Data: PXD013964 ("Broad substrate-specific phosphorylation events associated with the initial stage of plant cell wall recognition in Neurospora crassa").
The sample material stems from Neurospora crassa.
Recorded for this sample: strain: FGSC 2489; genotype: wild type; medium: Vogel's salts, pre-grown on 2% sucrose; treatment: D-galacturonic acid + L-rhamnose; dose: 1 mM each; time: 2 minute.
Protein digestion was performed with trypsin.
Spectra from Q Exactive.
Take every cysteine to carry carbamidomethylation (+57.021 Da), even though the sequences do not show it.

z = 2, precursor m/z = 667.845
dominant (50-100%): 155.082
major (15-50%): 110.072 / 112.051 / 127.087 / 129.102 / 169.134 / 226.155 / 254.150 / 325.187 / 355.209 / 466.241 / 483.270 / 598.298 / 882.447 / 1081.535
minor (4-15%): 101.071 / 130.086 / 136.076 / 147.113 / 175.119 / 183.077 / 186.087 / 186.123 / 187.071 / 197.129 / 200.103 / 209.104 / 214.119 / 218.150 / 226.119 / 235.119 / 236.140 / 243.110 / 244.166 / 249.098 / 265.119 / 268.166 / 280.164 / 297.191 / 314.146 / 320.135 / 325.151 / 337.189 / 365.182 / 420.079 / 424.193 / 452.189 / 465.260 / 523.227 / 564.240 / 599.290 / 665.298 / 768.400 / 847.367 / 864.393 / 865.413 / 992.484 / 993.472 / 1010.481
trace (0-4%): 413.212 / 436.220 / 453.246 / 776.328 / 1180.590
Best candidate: GPVAQNVADQHAK
Probability: 0.99
Chemical formula: C56H91N19O19
Explained intensity: 76%
Backbone bonds with an ion: 10 of 12
Protein's organism: Neurospora crassa
Precursor neutral mass: 1333.675 Da
Peak annotations: 147.11 -> y1 +K, 218.15 -> y2 +A, 355.21 -> y3 +H, 483.27 -> y4 +Q, 598.30 -> y5 +D, 768.40 -> y7 +VA, 882.45 -> y8 +N, 1081.54 -> y10 +AQ, 155.08 -> b2 +GP, 254.15 -> b3 +V, 325.19 -> b4 +A, 453.25 -> b5 +Q, 129.10 -> y1-H2O, 130.09 -> y1-NH3, 465.26 -> y4-H2O, 466.24 -> y4-NH3, 865.41 -> y8-NH3, 992.48 -> y9-H2O, 993.47 -> y9-NH3, 236.14 -> b3-H2O, 436.22 -> b5-NH3, 127.09 -> a2, 226.16 -> a3, 297.19 -> a4, 169.13 -> internal-PV-CO, 186.12 -> internal-NV-CO, 187.07 -> internal-AD, 197.13 -> internal-PV, 200.10 -> internal-AQ, 209.10 -> internal-HA, 214.12 -> internal-NV, 243.11 -> internal-QN, 268.17 -> internal-PVA, 314.15 -> internal-AQN, 413.21 -> internal-VAQN, 452.19 -> internal-ADQH, 101.07 -> Imm-Q, 110.07 -> Imm-H